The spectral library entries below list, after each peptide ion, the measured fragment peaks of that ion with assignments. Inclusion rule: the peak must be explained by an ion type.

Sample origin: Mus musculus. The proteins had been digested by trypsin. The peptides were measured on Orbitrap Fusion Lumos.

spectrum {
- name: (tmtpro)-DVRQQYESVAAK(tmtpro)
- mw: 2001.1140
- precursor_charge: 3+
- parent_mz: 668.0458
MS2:
[136.075] 12 = immonium Y,
[305.214] 27 = whole tag,
[420.241] 86 = b1,
[451.319] 48 = y1,
[519.309] 12 = b2,
[522.356] 50 = y2,
[593.393] 59 = y3,
[658.383] 15 = b3-NH3,
[692.462] 11 = y4,
[779.491] 27 = y5,
[786.440] 14 = b4-NH3,
[803.469] 8 = b4,
[908.539] 7 = y6,
[914.499] 9 = b5-NH3,
[1071.605] 9 = y7,
[1223.629] 33 = b7,
[1310.665] 57 = b8,
[1381.731] 30 = a9,
[1409.727] 41 = b9,
[1452.770] 17 = a10,
[1480.765] 54 = b10,
[1551.801] 31 = b11,
[1582.884] 100 = y11
}
Certainty: 0.99

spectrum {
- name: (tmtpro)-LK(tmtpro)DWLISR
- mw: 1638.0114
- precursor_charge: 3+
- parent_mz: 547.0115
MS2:
[158.092] 4 = y1-NH3,
[175.118] 35 = y1,
[245.124] 7 = y2-NH3,
[262.150] 8 = y2,
[305.214] 29 = whole tag,
[390.303] 25 = a1,
[418.298] 100 = b1,
[425.803] 4 = b2^2,
[656.387] 5 = y5-H2O,
[674.398] 73 = y5,
[789.425] 4 = y6,
[965.625] 34 = b3,
[1151.707] 25 = b4,
[1221.722] 28 = y7,
[1264.790] 23 = b5,
[1377.879] 4 = b6
}
Certainty: 0.99

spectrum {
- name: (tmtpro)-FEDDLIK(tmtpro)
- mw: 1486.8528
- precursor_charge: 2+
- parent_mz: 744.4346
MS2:
[120.081] 6 = immonium F,
[305.214] 30 = whole tag,
[424.287] 14 = a1,
[451.319] 85 = y1,
[452.282] 28 = b1,
[564.403] 31 = y2,
[581.324] 16 = b2,
[677.487] 45 = y3,
[696.352] 33 = b3,
[792.513] 23 = y4,
[811.378] 100 = b4,
[896.465] 6 = a5,
[907.540] 12 = y5,
[924.461] 66 = b5,
[1009.550] 7 = a6,
[1036.580] 14 = y6,
[1037.548] 50 = b6
}
Certainty: 0.99

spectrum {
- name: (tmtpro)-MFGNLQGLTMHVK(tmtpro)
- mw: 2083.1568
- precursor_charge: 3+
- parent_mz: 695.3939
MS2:
[110.071] 37 = immonium H,
[120.081] 4 = immonium F,
[186.087] 4 = internal-QG,
[209.139] 8 = internal-HV-CO,
[237.134] 9 = internal-HV,
[241.111] 4 = internal-MH-CO,
[254.149] 4 = internal-GLT-H2O,
[269.106] 8 = internal-MH,
[272.160] 5 = internal-GLT,
[299.171] 5 = internal-LQG,
[305.214] 12 = whole tag,
[319.139] 4 = internal-FGN,
[370.154] 6 = internal-TMH,
[408.260] 6 = a1,
[436.255] 31 = b1,
[451.319] 100 = y1,
[550.388] 73 = y2,
[640.343] 17 = b3,
[687.446] 75 = y3,
[726.393] 6 = a4,
[754.386] 6 = b4,
[818.487] 14 = y4,
[839.474] 7 = a5,
[867.471] 46 = b5,
[919.533] 22 = y5,
[995.528] 24 = b6,
[1035.528] 9 = b7-NH3,
[1052.550] 47 = b7,
[1089.640] 16 = y7,
[1165.635] 27 = b8,
[1200.675] 5 = y8-NH3,
[1248.671] 6 = b9-H2O,
[1266.683] 15 = b9
}
Certainty: 0.99

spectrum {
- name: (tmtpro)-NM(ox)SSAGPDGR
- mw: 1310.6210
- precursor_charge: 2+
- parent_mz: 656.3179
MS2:
[112.087] 3 = immonium R-NH3,
[158.092] 4 = y1-NH3,
[175.119] 7 = y1,
[215.113] 5 = y2-NH3,
[232.140] 100 = y2,
[270.108] 5 = internal-GPD,
[305.214] 4 = whole tag,
[391.262] 27 = a1,
[419.257] 11 = b1,
[427.193] 6 = y4-NH3,
[484.214] 4 = y5-NH3,
[501.242] 7 = y5,
[572.278] 5 = y6,
[642.281] 3 = y7-NH3,
[647.805] 5 = parent-NH3^2,
[653.324] 3 = b3,
[659.309] 11 = y7,
[676.358] 7 = b4-CH4SO,
[729.317] 3 = y8-NH3,
[740.353] 3 = b4,
[746.338] 7 = y8,
[747.395] 6 = b5-CH4SO,
[804.417] 9 = b6-CH4SO,
[811.394] 4 = b5,
[829.379] 5 = y9-CH4SO,
[868.406] 4 = b6,
[1016.491] 30 = b8-CH4SO,
[1080.493] 7 = b8
}
Certainty: 0.99